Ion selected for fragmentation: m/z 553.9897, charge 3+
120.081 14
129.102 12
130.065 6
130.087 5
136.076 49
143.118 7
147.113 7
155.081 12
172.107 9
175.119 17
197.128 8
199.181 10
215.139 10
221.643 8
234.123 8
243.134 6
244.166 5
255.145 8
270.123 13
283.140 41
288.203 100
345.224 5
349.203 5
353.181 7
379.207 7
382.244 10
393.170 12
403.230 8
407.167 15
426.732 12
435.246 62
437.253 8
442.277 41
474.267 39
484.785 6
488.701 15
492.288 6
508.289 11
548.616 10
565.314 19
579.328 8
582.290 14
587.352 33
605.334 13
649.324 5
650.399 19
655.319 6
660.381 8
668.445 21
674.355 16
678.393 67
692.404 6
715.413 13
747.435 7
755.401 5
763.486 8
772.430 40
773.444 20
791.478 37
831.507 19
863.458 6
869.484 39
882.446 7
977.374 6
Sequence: VSLHAGLIPGQIADLR - 0.99
Modified residues: none | Elemental formula: C74H126N22O21 | Theoretical neutral mass: 1658.9468 Da | Precursor error: +0.3 ppm | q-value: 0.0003 | Protein match: Apolipophorin (PSYICH_LOCUS3168, A0A9P0CET2) | Organism: Psylliodes chrysocephalus | Observed mass: 1658.947 Da | Residues whose order the peaks leave open: V1-H4
Annotated peaks: y1 175.119; y2 288.203; y3 403.230; y4 474.267; y5 587.352; y6 715.413; y7 772.430; y8 869.484; y8++ 435.246; b4 437.253; b5 508.289; b6 565.314; b7 678.393; b8 791.478; y6-H2O++ 349.203; y7-NH3 755.401; y8-NH3++ 426.732; b7-H2O 660.381; a7 650.399; a8 763.486; int PG 155.081; int PGQ 283.140; int LHAG 379.207; int PGQIAD 582.290

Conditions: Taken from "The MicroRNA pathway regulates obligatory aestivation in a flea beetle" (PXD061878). The sample is from Psylliodes chrysocephalus. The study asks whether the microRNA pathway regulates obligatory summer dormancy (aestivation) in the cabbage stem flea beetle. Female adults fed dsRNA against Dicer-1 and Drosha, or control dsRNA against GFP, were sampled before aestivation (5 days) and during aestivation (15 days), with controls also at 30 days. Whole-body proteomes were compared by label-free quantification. Sample details: material: whole body, adult females (pool of 4). The peptides come from proteins digested with trypsin. Peptides were fragmented with HCD and the spectra were recorded on Q Exactive.